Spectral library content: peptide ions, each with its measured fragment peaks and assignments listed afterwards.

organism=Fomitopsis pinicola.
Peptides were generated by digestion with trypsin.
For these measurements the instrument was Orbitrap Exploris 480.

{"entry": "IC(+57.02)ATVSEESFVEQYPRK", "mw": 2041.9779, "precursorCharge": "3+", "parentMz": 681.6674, "ms2": {"120.082": [57, "imm(F)"], "131.118": 92, "174.576": 52, "174.648": 51, "187.145": 52, "189.088": 51, "217.083": 52, "226.551": 1000, "246.128": [74, "a2"], "254.150": 72, "274.123": [142, "b2"], "315.114": 72, "400.266": [74, "y3"], "691.379": [67, "y5"], "820.432": [152, "y6"], "919.515": [113, "y7"], "1153.599": [95, "y9"], "1154.617": 82, "1282.645": [61, "y10"], "1307.521": 60, "1498.707": [71, "y12"], "1499.708": [89, "y12 isotope"]}}
Reliability: 99%

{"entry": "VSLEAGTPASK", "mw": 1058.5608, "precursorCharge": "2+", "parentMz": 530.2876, "ms2": {"120.080": 738, "129.102": [479, "y1-H2O"], "136.076": 120, "141.277": 96, "147.113": [238, "y1"], "158.965": 103, "159.113": [292, "a2"], "173.128": 305, "175.119": 252, "187.108": [442, "b2"], "195.009": 113, "201.124": 262, "215.140": 246, "218.585": 116, "219.148": 916, "226.542": 1000, "226.573": 257, "243.135": 349, "244.166": 338, "246.181": 108, "247.144": 219, "266.588": 95, "282.180": [245, "b3-H2O"], "288.202": 281, "342.916": 114, "397.836": 168, "402.233": [932, "y4"], "415.844": 428, "417.840": 280, "433.857": 114, "435.851": 242, "443.259": 151, "542.293": [145, "y6-H2O"], "560.305": [360, "y6"], "631.339": [838, "y7"], "673.346": 110, "742.362": 176, "744.384": 145, "760.385": [518, "y8"], "815.422": 754, "873.468": [247, "y9"], "960.502": [294, "y10"]}}
Reliability: 99%

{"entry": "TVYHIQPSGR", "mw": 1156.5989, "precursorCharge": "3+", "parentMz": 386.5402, "ms2": {"120.081": 23, "128.107": 67, "129.102": 95, "130.087": 17, "131.082": 17, "136.076": [91, "imm(Y)"], "155.118": 87, "158.093": [40, "y1-NH3"], "158.964": 50, "166.061": 101, "173.128": [1000, "a2"], "175.119": [168, "y1"], "183.113": [23, "b2-H2O"], "185.092": [17, "internal PS"], "201.124": [81, "b2"], "208.616": [47, "y4 2+"], "223.155": [88, "internal HI-CO"], "226.551": 170, "228.114": 24, "232.141": [30, "y2"], "235.144": 23, "242.151": [16, "internal IQ"], "251.150": [73, "internal HI"], "259.139": 18, "263.639": [22, "y5-H2O 2+"], "268.916": 17, "272.172": 313, "273.135": [138, "internal YH-CO"], "284.103": 120, "288.204": 62, "291.930": 36, "292.931": 68, "301.129": [502, "internal YH"], "309.941": 20, "319.172": [73, "y3"], "361.197": 35, "369.200": 29, "379.207": [23, "internal HIQ"], "389.202": [63, "y7-NH3 2+"], "397.717": [274, "y7 2+"], "399.199": [65, "y4-NH3"], "400.197": [88, "internal VYH"], "414.214": [157, "internal YHI"], "416.155": 26, "416.225": [464, "y4"], "431.241": 33, "440.235": 41, "470.738": [16, "y8-NH3 2+"], "473.253": [24, "a4"], "479.249": [82, "y8 2+"], "482.259": 28, "483.260": 36, "501.246": [36, "b4"], "526.273": [48, "y5-H2O"], "527.258": [119, "y5-NH3"], "529.271": 18, "542.272": [43, "internal YHIQ"], "544.284": [244, "y5"], "571.277": 31, "614.341": 21, "622.329": 26, "640.346": [55, "y6-NH3"], "657.368": [568, "y6"], "794.425": [49, "y7"]}}
Reliability: 99%